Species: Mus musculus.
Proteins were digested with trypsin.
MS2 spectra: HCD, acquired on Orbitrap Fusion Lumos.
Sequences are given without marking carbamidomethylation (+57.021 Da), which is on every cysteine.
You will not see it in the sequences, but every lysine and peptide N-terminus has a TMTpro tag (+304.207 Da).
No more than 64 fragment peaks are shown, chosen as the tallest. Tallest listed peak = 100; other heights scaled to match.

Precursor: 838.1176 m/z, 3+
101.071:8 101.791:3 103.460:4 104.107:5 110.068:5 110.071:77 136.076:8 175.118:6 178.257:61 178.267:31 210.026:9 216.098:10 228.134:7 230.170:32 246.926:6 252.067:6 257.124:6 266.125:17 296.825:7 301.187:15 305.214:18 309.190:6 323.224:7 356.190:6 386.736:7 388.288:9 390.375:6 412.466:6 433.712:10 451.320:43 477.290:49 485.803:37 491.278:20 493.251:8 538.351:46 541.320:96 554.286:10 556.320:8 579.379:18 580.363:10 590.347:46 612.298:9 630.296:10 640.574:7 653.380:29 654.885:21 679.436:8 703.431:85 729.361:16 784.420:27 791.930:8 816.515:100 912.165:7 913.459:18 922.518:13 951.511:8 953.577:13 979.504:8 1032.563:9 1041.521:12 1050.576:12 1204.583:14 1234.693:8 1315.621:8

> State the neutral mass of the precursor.
Result 2511.331 Da; calc: (m/z − 1.00728) × 3.

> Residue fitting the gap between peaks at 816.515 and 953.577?
The gap is 137.062, which matches histidine (H), residue mass 137.059.

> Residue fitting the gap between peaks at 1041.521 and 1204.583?
The interval measures 163.062 and matches tyrosine (Y), residue mass 163.063.

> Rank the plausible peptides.
GEVLIHQVQYQEMDSK
Conf.: 99%
Lower-ranked matches: nothing close

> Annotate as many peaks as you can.
y1 = 451.320 | y2 = 538.351 | y3 = 653.380 | y4 = 784.420 | y5 = 913.459 | y6 = 1041.521 | y7 = 1204.583 | b2 = 491.278 | b3 = 590.347 | b4 = 703.431 | b5 = 816.515 | b6 = 953.577 | b6^2+ = 477.290 | b7^2+ = 541.320 | b9^2+ = 654.885 | y8-NH3 = 1315.621 | b11-NH3^2+ = 791.930 | internal-QV = 228.134 | internal-HQ = 266.125 | internal-HQVQ = 493.251 | Imm-Q = 101.071 | Imm-H = 110.071 | Imm-Y = 136.076 | whole tag = 305.214

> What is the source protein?
Scavenger receptor cysteine-rich type 1 protein M130 (Cd163, Q2VLH6), residues 1082 to 1097.

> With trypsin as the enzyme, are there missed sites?
Missed cleavages: none.